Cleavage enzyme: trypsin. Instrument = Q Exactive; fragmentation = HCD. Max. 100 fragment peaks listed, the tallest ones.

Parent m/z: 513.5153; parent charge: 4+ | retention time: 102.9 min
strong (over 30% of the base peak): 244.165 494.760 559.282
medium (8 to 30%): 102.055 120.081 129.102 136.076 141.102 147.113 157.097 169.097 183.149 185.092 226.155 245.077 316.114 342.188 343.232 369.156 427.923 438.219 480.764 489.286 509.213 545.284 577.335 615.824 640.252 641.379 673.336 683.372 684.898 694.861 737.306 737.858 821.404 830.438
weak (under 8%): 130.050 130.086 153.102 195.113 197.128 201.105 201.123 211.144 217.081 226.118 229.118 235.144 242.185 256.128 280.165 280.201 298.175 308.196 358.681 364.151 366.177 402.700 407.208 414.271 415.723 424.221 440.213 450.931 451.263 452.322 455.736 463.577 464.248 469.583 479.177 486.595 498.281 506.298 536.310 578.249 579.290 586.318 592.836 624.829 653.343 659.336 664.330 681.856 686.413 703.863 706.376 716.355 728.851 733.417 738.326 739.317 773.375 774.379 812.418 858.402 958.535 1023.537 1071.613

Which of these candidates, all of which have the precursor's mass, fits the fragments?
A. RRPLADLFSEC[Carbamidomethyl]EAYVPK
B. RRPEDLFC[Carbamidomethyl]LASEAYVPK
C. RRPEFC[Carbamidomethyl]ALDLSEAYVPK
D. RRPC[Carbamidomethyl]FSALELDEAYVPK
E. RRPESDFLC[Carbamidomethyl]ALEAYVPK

Choose D, RRPC[Carbamidomethyl]FSALELDEAYVPK. The b and y ions that match come to 10 for A, 10 for B, 10 for C, 15 for D and 10 for E.

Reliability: near certain, 99%
Peak identities: immonium E (102.055), immonium F (120.081), y1-H2O (129.102), y1-NH3 (130.086), immonium Y (136.076), y1 (147.113), int. VP (197.128), int. LD-CO (201.123), int. DE-CO (217.081), y2-H2O (226.155), int. LD (229.118), y2 (244.165), int. DE (245.077), int. DEA (316.114), y3 (343.232), int. EAY (364.151), b6^2+ (402.700), b7^2+ (438.219), int. DEAY (479.177), b8^2+ (494.760), y4 (506.298), b9^2+ (559.282), y5 (577.335), b10^2+ (615.824), y12-NH3^2+ (659.336), b11-H2O^2+ (664.330), b11^2+ (673.336), y6 (706.376), b12-H2O^2+ (728.851), b12^2+ (737.858), b13^2+ (773.375), y7 (821.404), b7-NH3 (858.402)